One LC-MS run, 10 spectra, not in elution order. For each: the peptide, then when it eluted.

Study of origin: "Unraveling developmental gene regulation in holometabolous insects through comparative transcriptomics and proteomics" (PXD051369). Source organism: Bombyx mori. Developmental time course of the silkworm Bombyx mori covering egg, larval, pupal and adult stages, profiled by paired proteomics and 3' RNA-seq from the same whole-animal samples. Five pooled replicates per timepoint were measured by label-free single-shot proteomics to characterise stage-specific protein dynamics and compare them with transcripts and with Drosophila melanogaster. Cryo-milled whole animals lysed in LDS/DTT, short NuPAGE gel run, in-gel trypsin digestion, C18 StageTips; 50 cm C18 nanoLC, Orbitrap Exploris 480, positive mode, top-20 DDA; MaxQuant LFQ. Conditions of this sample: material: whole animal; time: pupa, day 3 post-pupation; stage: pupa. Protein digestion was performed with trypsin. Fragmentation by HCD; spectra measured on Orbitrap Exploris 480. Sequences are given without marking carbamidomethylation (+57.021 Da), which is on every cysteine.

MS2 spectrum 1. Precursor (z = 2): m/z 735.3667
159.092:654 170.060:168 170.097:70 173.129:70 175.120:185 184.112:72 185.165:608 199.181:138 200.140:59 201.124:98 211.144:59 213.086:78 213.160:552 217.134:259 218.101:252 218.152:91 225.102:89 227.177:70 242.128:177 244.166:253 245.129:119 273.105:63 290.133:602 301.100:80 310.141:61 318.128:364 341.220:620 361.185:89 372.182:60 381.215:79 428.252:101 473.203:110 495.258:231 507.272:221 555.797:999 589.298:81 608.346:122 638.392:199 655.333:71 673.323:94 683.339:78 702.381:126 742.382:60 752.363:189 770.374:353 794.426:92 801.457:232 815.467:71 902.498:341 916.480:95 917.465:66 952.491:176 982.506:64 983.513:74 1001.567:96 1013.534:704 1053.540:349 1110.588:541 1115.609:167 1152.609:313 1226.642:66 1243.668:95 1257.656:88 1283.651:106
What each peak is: 159.092 is imm W; 200.140 is y2-18; 201.124 is y2-17; 218.152 is y2; 290.133 is a2; 318.128 is b2; 381.215 is y3; 495.258 is y4; 608.346 is y5; 794.426 is y6; 952.491 is y8; 1053.540 is y9; 1152.609 is y10; 1283.651 is y11
What it could be:
1. WMVTGTWINYAK	99%
Looks chimeric with: LVFPPDYPLSPPK (2+, m/z 735.41): 213.160 is b2; 244.166 is y2; 341.220 is y3; 428.252 is y4; 638.392 is y6; 801.457 is y7; 916.480 is y8; 1013.534 is y9; 1110.588 is y10; 1226.642 is b11; 1257.656 is y11
Recorded at 100.3 min

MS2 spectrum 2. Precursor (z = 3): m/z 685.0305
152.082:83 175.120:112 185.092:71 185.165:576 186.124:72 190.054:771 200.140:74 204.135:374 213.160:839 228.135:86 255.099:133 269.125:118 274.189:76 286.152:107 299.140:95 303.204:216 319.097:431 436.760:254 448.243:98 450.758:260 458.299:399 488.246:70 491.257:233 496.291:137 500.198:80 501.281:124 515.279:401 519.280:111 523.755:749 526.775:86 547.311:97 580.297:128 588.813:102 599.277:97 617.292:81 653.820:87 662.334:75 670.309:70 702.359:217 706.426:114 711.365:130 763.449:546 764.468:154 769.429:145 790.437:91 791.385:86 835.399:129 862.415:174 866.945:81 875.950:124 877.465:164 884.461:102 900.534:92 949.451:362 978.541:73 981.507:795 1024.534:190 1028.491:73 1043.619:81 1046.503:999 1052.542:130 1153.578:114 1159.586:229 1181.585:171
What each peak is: 186.124 is y2-18; 204.135 is y2; 269.125 is b2-17; 286.152 is b2; 303.204 is y3; 450.758 is b8^2; 496.291 is b4; 515.279 is b9^2; 519.280 is y5; 580.297 is b10-17^2; 588.813 is b10^2; 702.359 is b13-18^2; 706.426 is b6; 711.365 is b13^2; 763.449 is b7; 790.437 is y8; 866.945 is b16-18^2; 875.950 is b16^2; 877.465 is y9; 1024.534 is y10; 1153.578 is y11; 1159.586 is b10-17
What it could be:
1. ERPLPLGHEFSGTITDVGK	99%
Recorded at 73.5 min

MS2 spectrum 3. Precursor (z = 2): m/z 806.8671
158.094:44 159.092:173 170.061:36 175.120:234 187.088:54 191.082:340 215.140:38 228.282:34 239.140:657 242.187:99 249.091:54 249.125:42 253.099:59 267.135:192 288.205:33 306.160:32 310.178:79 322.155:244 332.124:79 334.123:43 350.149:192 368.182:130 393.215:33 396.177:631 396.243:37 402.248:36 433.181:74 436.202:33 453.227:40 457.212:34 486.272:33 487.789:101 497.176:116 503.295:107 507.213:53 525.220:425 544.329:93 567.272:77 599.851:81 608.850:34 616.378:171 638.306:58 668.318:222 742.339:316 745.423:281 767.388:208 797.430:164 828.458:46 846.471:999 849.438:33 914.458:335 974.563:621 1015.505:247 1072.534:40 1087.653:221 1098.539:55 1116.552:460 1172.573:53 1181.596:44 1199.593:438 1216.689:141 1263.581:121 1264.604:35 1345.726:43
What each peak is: 158.094 is y1-17; 159.092 is imm W; 175.120 is y1; 306.160 is y2; 322.155 is a2; 350.149 is b2; 436.202 is y3-17; 453.227 is y3; 567.272 is y4; 668.318 is y5; 767.388 is y6; 914.458 is y7; 1015.505 is y8; 1098.539 is y9-18; 1116.552 is y9; 1199.593 is y10-64; 1263.581 is y10
What it could be:
1. YWM[Oxidation]TTFVTNFMR	99%
Recorded at 107.7 min

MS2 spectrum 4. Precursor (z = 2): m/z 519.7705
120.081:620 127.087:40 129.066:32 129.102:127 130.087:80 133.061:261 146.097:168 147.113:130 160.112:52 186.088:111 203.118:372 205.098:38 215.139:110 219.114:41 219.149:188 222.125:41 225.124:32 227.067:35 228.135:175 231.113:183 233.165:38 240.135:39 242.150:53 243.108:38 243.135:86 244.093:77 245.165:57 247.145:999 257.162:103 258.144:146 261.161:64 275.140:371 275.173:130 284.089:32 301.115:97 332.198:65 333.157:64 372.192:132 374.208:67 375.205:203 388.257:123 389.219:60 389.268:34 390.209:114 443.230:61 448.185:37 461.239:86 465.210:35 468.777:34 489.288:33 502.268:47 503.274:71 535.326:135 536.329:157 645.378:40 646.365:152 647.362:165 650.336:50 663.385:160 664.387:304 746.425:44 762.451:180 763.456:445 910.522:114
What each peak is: 120.081 is imm F; 133.061 is y1; 215.139 is a2; 225.124 is b2-18; 243.108 is y2-18; 243.135 is b2; 244.093 is y2-17; 301.115 is y3-17; 332.198 is internal LFA; 333.157 is internal FGQ; 372.192 is b3-18; 389.219 is internal AIFG; 390.209 is b3; 443.230 is b4-18; 448.185 is y4-17; 461.239 is b4; 465.210 is y4
What it could be:
1. ELFAIFGQN	90%
Recorded at 112.8 min

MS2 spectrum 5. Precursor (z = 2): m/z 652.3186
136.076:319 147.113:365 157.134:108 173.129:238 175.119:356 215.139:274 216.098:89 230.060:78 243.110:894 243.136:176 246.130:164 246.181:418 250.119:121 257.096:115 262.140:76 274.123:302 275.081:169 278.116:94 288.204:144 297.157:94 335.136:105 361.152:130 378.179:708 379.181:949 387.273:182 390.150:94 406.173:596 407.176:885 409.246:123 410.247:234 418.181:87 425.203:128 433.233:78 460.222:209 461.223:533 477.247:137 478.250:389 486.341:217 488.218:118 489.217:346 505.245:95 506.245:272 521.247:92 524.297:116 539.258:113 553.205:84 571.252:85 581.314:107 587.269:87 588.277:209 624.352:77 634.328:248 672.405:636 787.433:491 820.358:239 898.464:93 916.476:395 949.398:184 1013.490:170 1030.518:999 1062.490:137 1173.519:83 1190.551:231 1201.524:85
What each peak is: 175.119 is y1; 246.130 is a2; 274.123 is b2; 288.204 is y2; 387.273 is y3; 486.341 is y4; 587.269 is y10-17^2; 672.405 is y6; 787.433 is y7; 898.464 is y8-18; 916.476 is y8; 1013.490 is y9-17; 1030.518 is y9; 1173.519 is y10-17; 1190.551 is y10
What it could be:
1. ICNEDGEVVIR	99%
Recorded at 51.0 min

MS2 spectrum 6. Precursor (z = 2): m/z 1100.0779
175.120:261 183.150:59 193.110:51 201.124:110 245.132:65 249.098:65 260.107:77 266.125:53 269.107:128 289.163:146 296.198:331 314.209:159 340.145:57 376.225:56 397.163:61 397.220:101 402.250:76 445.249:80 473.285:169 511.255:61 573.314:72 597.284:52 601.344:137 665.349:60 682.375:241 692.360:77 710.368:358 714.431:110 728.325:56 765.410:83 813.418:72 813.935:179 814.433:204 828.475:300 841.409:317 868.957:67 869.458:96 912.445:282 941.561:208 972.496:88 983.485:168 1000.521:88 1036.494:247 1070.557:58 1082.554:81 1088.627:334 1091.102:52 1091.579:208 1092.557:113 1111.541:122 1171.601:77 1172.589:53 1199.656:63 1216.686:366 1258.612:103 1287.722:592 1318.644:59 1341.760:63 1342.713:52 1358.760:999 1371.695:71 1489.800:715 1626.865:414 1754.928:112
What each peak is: 175.120 is y1; 201.124 is b2; 245.132 is internal LM; 260.107 is internal MQ; 266.125 is internal QH; 269.107 is internal HM; 289.163 is y2; 296.198 is b3-18; 314.209 is b3; 340.145 is internal HMA; 402.250 is y3; 445.249 is b4; 473.285 is y4; 573.314 is b5; 601.344 is y5; 682.375 is a6; 692.360 is b6-18; 710.368 is b6; 714.431 is y6; 813.418 is a7; 813.935 is y14^2; 814.433 is y14^2 13C; 828.475 is y7; 841.409 is b7; 869.458 is y15-17^2; 912.445 is b8; 941.561 is y8; 983.485 is b9; 1088.627 is y9; 1091.579 is precursor-17^2; 1111.541 is b10; 1199.656 is y10-17; 1216.686 is y10; 1258.612 is b11; 1287.722 is y11; 1358.760 is y12; 1371.695 is b12; 1489.800 is y13; 1626.865 is y14; 1754.928 is y15
What it could be:
1. LSLMQHMAAQFINLQAINR	99%
Recorded at 109.6 min

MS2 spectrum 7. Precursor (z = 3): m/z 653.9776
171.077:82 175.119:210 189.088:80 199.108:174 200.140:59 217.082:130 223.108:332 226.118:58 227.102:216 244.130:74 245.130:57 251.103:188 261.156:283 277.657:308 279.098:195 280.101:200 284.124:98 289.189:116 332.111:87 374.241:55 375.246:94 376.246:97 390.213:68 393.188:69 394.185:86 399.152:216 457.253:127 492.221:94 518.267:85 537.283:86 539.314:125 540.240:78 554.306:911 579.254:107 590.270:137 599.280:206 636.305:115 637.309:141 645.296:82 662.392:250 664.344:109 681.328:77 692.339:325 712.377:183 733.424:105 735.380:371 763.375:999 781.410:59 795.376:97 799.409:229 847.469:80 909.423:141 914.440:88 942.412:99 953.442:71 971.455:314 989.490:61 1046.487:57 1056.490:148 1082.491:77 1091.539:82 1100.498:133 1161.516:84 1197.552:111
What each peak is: 175.119 is y1; 199.108 is internal TP; 226.118 is internal PQ; 227.102 is internal PE; 251.103 is internal YD-28; 277.657 is y5^2; 279.098 is internal YD; 284.124 is internal PEG; 399.152 is internal PEGD; 457.253 is y4; 492.221 is b4; 537.283 is y5-17; 554.306 is y5; 579.254 is b5; 590.270 is y12-18^2; 599.280 is y12^2; 664.344 is a6; 692.339 is b6; 712.377 is y7; 735.380 is a7; 763.375 is b7; 799.409 is y8; 914.440 is y9; 953.442 is y10-18; 971.455 is y10; 1046.487 is b10; 1082.491 is y11-18; 1100.498 is y11; 1161.516 is b11; 1197.552 is y12
What it could be:
1. GRYDSLAPEGDSGTPGPQR	99%
Recorded at 47.0 min

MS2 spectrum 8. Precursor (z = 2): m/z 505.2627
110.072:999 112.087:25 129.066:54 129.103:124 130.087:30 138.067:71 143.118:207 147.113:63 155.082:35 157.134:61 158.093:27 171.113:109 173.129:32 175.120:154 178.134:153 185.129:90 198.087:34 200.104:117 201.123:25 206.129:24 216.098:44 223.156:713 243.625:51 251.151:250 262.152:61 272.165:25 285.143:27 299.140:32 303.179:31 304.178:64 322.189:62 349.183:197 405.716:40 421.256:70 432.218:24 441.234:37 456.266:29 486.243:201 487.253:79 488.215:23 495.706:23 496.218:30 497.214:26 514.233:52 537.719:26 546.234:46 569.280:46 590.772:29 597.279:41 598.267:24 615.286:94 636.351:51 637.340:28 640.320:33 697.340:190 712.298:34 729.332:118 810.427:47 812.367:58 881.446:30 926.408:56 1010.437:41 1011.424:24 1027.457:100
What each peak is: 110.072 is imm H; 112.087 is imm R-17; 129.066 is b2; 158.093 is y1-17; 175.120 is y1; 200.104 is b3; 303.179 is y2; 405.716 is y7^2; 432.218 is y3; 441.234 is y8^2; 569.280 is y4; 640.320 is y5; 697.340 is y6; 810.427 is y7
What it could be:
1. GAALGAHEQR	99%
Recorded at 19.8 min

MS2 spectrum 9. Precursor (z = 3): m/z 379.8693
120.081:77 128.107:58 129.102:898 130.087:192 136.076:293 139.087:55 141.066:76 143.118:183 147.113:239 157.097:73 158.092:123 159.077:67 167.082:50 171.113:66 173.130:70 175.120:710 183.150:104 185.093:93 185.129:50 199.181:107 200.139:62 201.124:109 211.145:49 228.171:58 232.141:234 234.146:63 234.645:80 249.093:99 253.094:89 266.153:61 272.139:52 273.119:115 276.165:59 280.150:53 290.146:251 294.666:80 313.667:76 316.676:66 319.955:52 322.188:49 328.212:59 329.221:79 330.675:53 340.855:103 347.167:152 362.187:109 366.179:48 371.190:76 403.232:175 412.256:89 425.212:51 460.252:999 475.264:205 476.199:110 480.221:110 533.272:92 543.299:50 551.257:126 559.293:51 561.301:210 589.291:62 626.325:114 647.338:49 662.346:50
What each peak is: 158.092 is y1-17; 175.120 is y1; 211.145 is b2-17; 228.171 is b2; 272.139 is y2-18; 273.119 is y2-17; 280.150 is b5-18^2; 290.146 is y2; 329.221 is b3; 330.675 is b6-18^2; 403.232 is y3; 412.256 is b4-64; 460.252 is y4; 559.293 is b5-18; 561.301 is y5; 662.346 is y6
What it could be:
1. KVTM[Oxidation]TTGLDR	99%
Recorded at 25.8 min

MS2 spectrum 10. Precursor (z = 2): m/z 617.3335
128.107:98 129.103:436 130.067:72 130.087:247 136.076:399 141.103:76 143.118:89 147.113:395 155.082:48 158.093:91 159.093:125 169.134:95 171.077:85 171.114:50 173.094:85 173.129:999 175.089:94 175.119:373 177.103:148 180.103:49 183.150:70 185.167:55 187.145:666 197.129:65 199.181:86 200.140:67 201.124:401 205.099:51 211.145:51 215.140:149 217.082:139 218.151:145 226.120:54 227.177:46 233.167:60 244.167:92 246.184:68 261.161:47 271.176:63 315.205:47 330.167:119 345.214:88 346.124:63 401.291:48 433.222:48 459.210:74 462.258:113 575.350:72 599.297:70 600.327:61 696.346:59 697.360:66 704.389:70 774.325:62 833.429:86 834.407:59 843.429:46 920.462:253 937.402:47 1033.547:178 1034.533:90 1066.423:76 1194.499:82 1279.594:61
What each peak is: 129.103 is y1-18; 130.087 is y1-17; 147.113 is y1; 173.129 is a2; 201.124 is b2; 246.184 is y2; 330.167 is internal LSE; 346.124 is internal SEE; 459.210 is internal LSEE; 462.258 is y4; 575.350 is y5; 704.389 is y6; 833.429 is y7; 920.462 is y8; 1033.547 is y9
What it could be:
1. SILSEELSEVK	99%
Recorded at 84.4 min